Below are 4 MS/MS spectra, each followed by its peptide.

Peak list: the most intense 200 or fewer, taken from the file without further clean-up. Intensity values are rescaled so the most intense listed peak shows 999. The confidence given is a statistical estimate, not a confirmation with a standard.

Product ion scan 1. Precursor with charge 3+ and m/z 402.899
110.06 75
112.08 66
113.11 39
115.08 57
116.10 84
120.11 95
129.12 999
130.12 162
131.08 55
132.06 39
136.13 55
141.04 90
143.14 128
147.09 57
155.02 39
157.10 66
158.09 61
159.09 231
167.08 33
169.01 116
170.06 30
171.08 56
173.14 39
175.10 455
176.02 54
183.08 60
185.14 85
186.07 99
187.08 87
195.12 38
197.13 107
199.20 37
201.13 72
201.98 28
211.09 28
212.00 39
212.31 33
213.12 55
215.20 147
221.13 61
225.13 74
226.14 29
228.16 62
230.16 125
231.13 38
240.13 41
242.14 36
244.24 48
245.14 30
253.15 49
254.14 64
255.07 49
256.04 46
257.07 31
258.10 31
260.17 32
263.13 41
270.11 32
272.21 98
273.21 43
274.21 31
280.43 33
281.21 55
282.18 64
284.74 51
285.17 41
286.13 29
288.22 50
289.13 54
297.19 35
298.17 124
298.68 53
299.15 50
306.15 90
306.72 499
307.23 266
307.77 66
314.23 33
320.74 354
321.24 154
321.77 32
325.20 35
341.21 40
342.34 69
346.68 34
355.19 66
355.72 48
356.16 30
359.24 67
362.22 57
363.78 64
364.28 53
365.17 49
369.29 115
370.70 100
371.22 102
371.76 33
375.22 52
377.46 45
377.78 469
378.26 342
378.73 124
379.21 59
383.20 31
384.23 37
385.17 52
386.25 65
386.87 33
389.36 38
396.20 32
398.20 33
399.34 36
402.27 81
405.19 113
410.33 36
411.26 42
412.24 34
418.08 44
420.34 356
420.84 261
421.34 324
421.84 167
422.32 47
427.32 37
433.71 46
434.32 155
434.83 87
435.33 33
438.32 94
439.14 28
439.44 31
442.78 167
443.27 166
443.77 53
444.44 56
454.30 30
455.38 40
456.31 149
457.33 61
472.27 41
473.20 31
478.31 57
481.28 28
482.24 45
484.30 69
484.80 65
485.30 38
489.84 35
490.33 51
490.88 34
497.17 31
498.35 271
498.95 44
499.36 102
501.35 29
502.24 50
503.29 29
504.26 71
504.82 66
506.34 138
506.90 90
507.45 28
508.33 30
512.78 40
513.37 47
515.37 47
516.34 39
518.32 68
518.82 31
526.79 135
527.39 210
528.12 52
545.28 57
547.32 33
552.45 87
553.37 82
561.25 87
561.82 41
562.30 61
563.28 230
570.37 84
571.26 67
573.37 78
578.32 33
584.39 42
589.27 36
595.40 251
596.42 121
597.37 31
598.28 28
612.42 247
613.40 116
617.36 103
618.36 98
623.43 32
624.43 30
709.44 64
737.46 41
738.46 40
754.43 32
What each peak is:
y1	175.10
y2	272.21
y4	498.35
y5	595.40
b6	612.42
b6++	306.72
y5 iso1	596.42
b6 iso1	613.40
Best candidate: QLTVGLPPEPR (confidence 0.90)
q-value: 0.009 | Protein: Phosphorylase b kinase regulatory subunit alpha, liver isoform (PHKA2, P46019) | Location: 850-860 | Precursor neutral mass: 1205.675 Da

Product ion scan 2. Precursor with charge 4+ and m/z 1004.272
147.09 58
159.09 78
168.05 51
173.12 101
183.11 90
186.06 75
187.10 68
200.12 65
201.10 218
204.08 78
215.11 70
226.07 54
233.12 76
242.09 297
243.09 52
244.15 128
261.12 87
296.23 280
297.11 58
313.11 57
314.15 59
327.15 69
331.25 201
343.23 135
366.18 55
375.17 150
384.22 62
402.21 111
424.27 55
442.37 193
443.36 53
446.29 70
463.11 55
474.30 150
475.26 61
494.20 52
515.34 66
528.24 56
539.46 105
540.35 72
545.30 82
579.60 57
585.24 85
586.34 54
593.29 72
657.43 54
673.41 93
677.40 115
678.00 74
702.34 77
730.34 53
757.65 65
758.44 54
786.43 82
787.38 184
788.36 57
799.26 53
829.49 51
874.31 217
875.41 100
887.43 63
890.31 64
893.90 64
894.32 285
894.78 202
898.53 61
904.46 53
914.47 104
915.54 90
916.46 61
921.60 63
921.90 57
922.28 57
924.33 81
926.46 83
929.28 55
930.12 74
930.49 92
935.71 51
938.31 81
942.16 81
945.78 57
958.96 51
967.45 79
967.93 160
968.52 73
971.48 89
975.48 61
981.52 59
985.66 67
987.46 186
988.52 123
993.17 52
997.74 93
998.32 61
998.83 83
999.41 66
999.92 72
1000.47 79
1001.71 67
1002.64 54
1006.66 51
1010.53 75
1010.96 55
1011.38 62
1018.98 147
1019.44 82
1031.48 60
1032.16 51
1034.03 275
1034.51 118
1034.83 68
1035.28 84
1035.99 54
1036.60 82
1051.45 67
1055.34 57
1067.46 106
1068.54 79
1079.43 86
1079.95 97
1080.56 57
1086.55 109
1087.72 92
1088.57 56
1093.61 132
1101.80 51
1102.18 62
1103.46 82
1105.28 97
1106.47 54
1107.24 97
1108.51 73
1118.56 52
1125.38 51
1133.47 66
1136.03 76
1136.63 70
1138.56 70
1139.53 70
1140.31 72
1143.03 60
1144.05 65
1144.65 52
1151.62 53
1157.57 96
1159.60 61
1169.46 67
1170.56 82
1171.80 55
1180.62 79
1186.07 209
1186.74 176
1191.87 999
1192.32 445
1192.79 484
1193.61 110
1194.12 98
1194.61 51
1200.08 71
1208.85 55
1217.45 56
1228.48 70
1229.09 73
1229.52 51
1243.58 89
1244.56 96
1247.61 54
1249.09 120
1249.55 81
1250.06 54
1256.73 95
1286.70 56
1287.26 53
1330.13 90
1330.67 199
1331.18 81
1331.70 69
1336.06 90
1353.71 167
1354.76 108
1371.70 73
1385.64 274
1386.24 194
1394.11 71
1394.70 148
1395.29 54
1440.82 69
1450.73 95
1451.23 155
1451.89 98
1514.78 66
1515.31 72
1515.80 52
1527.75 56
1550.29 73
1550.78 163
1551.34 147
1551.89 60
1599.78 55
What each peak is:
y1	147.09
y5	593.29
y6	730.34
y7	787.38
y8	874.31
y9	987.46
y10	1086.55
y11	1157.57
y12	1256.73
y13	1353.71
y13++	677.40
y14	1440.82
y15	1527.75
y22++	1079.43
y26++	1286.70
y27++	1330.13
y29++	1451.23
y31++	1550.78
y32++	1599.78
y35+++	1191.87
b2	201.10
b3	314.15
b4	442.37
b5	539.46
b6	702.34
y11-H2O	1139.53
b2-H2O	183.11
b3-H2O	296.23
b4-H2O	424.27
a2	173.12
b4 iso1	443.36
y7 iso1	788.36
y8 iso1	875.41
y9 iso1	988.52
y10 iso1	1087.72
y13 iso1	1354.76
Best candidate: VTLQPYNVAQLQSSVDLSGSKVTASSPVAVLSGHSC(+57.02)AQK (confidence 0.99)
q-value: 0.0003 | Protein: IgGFc-binding protein (FCGBP, Q9Y6R7) | Location: 193-231 | Precursor neutral mass: 4013.059 Da

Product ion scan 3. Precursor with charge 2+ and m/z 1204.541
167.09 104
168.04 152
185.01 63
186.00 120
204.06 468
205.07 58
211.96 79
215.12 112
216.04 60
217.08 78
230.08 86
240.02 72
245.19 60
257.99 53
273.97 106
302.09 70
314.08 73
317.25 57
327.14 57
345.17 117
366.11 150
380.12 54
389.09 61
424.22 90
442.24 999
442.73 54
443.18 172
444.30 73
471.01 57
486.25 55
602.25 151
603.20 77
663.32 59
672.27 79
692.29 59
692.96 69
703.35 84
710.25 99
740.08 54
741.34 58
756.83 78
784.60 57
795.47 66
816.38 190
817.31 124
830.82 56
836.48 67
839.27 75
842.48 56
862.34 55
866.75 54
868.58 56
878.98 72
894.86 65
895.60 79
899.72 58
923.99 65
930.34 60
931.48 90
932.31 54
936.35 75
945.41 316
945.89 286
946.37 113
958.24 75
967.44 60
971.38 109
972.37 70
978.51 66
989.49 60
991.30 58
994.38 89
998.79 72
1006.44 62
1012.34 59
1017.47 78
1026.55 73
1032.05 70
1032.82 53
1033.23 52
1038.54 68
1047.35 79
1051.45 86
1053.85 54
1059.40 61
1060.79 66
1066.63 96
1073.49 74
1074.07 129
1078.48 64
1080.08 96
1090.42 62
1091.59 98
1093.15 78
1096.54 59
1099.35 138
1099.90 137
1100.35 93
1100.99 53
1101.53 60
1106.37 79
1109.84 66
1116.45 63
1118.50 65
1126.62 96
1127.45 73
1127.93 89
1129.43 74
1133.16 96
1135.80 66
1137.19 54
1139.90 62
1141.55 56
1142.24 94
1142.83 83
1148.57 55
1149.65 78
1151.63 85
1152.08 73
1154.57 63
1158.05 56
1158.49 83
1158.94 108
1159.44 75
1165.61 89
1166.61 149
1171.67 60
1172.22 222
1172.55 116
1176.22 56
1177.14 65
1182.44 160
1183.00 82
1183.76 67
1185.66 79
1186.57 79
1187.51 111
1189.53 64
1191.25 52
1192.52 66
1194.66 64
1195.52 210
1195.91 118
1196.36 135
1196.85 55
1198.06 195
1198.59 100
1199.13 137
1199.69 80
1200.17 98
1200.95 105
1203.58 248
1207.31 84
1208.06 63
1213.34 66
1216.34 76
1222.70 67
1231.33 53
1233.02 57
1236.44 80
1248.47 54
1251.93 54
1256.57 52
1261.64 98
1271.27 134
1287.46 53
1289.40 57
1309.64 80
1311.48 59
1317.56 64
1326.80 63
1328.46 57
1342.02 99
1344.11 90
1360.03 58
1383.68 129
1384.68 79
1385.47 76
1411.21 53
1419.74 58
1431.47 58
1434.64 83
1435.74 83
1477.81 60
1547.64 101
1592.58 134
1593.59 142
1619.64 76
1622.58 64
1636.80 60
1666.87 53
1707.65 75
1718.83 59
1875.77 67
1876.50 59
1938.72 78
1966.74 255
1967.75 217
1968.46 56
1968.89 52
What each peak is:
y3	345.17
y4	442.24
y5	602.25
y6	703.35
y7	816.38
y8	931.48
y9	1091.59
y11	1261.64
y13++	710.25
y15	1547.64
y17++	945.41
y20++	1126.62
b9	989.49
b10	1090.42
b13	1317.56
b15	1592.58
b18	1966.74
y2-H2O	230.08
y3-H2O	327.14
y4-H2O	424.22
b9-H2O	971.38
b11-H2O	1129.43
y10-NH3 or b12-NH3	1187.51
precursor-H2O++	1195.52
y5 iso1	603.20
y7 iso1	817.31
y8 iso1	932.31
b15 iso1	1593.59
b18 iso1	1967.75
Best candidate: GVC(+57.02)SDWRGATGGLC(+57.02)DLTC(+57.02)PPTK (confidence 0.99)
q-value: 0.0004 | Protein: Mucin-5B (MUC5B, Q9HC84) | Location: 5342-5363 | Precursor neutral mass: 2407.067 Da

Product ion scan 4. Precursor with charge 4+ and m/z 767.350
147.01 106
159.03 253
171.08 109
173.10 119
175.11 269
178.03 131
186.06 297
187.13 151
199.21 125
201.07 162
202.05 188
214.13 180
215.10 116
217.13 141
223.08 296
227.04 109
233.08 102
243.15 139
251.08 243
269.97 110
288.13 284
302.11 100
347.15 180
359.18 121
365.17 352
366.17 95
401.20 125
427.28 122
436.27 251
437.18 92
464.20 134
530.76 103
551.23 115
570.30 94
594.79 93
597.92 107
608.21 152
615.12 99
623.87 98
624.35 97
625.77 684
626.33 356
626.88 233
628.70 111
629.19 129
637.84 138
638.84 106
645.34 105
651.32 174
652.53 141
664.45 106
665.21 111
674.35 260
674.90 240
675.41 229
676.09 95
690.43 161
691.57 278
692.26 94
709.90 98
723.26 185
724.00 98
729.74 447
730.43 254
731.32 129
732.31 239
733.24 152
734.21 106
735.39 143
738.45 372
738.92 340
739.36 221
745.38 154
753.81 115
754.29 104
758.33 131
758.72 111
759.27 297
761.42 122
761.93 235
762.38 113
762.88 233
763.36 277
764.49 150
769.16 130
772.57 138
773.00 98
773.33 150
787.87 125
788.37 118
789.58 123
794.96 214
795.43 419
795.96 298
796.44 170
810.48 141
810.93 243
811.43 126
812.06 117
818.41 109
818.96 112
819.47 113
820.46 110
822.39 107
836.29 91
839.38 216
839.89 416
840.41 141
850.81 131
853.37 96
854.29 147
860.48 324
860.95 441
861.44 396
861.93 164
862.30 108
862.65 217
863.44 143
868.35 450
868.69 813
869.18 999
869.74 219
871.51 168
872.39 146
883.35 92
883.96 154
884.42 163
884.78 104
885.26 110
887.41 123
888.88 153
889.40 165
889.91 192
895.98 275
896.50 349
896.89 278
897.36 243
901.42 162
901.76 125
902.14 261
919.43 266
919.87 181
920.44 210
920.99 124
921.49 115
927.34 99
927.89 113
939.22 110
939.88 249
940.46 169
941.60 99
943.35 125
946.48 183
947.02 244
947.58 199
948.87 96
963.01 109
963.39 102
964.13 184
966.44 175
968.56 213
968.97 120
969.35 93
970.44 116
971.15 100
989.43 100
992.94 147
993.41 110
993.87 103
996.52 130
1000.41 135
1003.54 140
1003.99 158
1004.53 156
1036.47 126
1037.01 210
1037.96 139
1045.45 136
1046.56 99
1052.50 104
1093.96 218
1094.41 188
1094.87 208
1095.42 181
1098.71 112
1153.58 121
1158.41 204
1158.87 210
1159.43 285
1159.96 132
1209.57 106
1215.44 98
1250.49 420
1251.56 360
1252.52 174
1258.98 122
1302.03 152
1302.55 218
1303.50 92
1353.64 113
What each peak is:
y1	175.11
y5	651.32
y7	839.38
y8	896.50
y10	1153.58
y11	1250.49
y11++	625.77
y19+++	729.74
y23+++	868.69
b2	251.08
b3	365.17
b4	464.20
b5	551.23
b3 iso1	366.17
y11 iso1	1251.56
Best candidate: YSNVSSIEDSFAMEKKPPC(+57.02)GSTPYSER (confidence 0.99)
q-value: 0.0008 | Protein: Zinc finger protein 185 (ZNF185, O15231) | Location: 597-623 | Precursor neutral mass: 3065.371 Da

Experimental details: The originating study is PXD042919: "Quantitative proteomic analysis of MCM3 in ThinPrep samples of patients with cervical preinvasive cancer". The sample was sourced from Homo sapiens. Pilot clinical proteomics study testing whether proteins measured in residual ThinPrep cervical cytology samples (notably MCM3 and EVPL) can discriminate women with no lesion (NILM), ASC-US and low-grade lesion or worse (≥LSIL). These runs are the label-free DDA shotgun analyses of individual patient ThinPrep samples, measured in monthly batches on two Orbitrap instruments; targeted PRM was used for quantification. Proteins were digested with trypsin. Expect fragment mass errors of up to 0.5 m/z.